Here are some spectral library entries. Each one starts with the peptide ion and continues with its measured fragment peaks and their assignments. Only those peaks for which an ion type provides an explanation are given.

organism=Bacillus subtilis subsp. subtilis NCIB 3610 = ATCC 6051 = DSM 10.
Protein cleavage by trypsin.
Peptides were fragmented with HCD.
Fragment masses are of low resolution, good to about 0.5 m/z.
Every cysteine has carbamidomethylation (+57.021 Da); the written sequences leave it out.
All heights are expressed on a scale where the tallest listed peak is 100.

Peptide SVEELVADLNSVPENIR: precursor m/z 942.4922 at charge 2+
417.10 14 a4
427.12 21 b4-H2O
445.15 34 b4
531.22 52 y4
540.21 22 b5-H2O
558.18 28 b5
628.29 100 y5
657.15 17 b6
727.31 13 y6
814.24 40 y7
1157.42 49 b11
1158.61 14 b11 iso1
Confidence: 0.98

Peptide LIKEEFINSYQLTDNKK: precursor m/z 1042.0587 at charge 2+
227.18 31 b2
275.17 26 y2
355.30 26 b3
371.14 16 y3-H2O
372.18 26 y3-NH3
389.21 95 y3
390.24 25 y3 iso1
466.26 24 b4-H2O
484.23 62 b4
504.22 41 y4
505.26 16 y4 iso1
585.18 13 a5
588.19 19 y5-NH3
605.28 64 y5
613.26 43 b5
718.29 55 y6
719.40 31 y6 iso1
760.29 43 b6
846.26 44 y7
847.40 13 y7 iso1
873.34 29 b7
987.52 16 b8
1009.44 27 y8
1033.84 100 parent-NH3++
1096.43 36 y9
Confidence: 0.99